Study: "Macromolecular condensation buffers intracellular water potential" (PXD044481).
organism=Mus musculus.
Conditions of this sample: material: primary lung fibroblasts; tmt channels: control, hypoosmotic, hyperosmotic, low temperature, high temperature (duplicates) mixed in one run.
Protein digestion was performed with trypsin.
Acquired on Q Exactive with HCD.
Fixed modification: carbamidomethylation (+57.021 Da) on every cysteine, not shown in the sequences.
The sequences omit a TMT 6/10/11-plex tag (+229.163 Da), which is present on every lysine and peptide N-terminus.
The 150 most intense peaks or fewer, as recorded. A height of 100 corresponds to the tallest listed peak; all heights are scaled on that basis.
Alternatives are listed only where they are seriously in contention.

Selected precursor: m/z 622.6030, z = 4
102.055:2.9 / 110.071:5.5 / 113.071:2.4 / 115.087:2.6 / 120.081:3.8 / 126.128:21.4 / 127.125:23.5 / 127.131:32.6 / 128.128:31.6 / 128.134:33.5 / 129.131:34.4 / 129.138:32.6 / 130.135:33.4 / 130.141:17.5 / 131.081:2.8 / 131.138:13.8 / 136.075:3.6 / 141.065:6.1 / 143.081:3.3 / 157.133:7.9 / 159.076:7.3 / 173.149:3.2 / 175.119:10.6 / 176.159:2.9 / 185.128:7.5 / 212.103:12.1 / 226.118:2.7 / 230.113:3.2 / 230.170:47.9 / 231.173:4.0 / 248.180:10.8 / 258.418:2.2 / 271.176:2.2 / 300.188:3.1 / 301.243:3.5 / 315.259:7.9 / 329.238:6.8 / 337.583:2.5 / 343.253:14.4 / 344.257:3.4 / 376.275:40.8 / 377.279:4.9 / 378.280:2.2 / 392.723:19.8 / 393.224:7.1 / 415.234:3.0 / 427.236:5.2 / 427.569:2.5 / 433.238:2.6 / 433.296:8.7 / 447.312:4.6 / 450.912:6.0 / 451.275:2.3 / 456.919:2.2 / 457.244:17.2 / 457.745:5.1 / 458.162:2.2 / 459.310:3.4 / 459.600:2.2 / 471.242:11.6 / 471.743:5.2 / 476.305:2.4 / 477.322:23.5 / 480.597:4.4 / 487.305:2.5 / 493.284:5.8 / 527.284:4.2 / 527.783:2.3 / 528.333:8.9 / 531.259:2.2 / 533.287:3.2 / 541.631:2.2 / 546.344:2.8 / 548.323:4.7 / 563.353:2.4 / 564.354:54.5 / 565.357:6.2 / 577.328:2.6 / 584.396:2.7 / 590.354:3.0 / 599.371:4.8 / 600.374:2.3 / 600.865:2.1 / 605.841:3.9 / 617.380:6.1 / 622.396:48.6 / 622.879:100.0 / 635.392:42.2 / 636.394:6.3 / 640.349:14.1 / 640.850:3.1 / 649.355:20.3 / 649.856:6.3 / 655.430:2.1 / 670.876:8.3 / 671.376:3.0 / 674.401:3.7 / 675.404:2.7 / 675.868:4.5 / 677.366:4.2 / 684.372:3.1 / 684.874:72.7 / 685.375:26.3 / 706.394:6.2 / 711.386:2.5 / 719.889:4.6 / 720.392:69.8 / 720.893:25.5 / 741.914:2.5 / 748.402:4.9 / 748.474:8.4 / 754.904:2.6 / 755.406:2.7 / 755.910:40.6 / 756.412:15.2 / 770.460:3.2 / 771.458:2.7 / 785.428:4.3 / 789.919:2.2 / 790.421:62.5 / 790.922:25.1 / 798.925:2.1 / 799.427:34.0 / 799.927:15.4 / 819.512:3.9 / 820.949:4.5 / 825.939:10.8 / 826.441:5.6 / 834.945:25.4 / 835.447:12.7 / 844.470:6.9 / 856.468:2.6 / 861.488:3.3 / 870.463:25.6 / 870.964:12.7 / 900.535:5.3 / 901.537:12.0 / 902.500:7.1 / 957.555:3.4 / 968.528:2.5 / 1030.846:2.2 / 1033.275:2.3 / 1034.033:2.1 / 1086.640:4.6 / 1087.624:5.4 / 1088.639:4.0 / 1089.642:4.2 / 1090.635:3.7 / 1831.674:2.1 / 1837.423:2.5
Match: SVSTRPQPAGSAAASAALASTK
ID confidence: firm, 98%
Modified residues: only the fixed ones | Calculated monoisotopic mass: 2486.3858 Da | Mass error: -1.2 ppm | Explained intensity: 68% | Backbone bonds with an ion: 14 of 21 | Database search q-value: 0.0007 | Measured neutral mass: 2486.383 Da
What each peak is:
| m/z | ion |
|---|---|
| 684.874 | b12++ |
| 720.392 | b13++ |
| 790.421 | b15-H2O++ |
| 564.354 | y3 |
| 230.170 | whole tag |
| 635.392 | y4 |
| 376.275 | y1 |
| 755.910 | b14++ |
| 129.131 | reporter ion |
| 799.427 | b15++ |
| 128.134 | reporter ion |
| 130.135 | reporter ion |
| 127.131 | reporter ion |
| 129.138 | reporter ion |
| 128.128 | reporter ion |
| 685.375 | b12++ 13C |
| 870.463 | b17++ |
| 720.893 | b13++ 13C |
| 834.945 | b16++ |
| 790.922 | b15-H2O++ 13C |
| 127.125 | reporter ion |
| 477.322 | y2 |
| 126.128 | reporter ion |
| 649.355 | b11++ |
| 130.141 | reporter ion |
| 799.927 | b15++ 13C |
| 756.412 | b14++ 13C |
| 640.349 | b11-H2O++ |
| 131.138 | reporter ion |
| 835.447 | b16++ 13C |
| 870.964 | b17++ 13C |
| 212.103 | internal-SAA-H2O |
| 825.939 | b16-H2O++ |
| 748.474 | y5 |
| 157.133 | internal-AL-CO |
| 185.128 | internal-AL |
| 159.076 | internal-SA |
| 649.856 | b11++ 13C |
| 636.394 | y4 13C |
| 565.357 | y3 13C |
| 141.065 | internal-SA-H2O |
| 617.380 | y4-H2O |
| 493.284 | b7++ |
| 826.441 | b16-H2O++ 13C |
| 377.279 | y1 13C |
| 675.868 | b12-H2O++ |
| 231.173 | whole tag 13C |
| 819.512 | y6 |
| 605.841 | b10++ |
| 459.310 | y2-H2O |
| 143.081 | internal-AA |
| 230.113 | internal-SAA |
| 640.850 | b11-H2O++ 13C |
| 546.344 | y3-H2O |
| 131.081 | internal-SA-CO |
| 226.118 | internal-PQ |
| 115.087 | internal-AA-CO |
| 577.328 | b9++ |
| 711.386 | b13-H2O++ |
| 968.528 | b7-NH3 |
| 378.280 | y1 13C2 |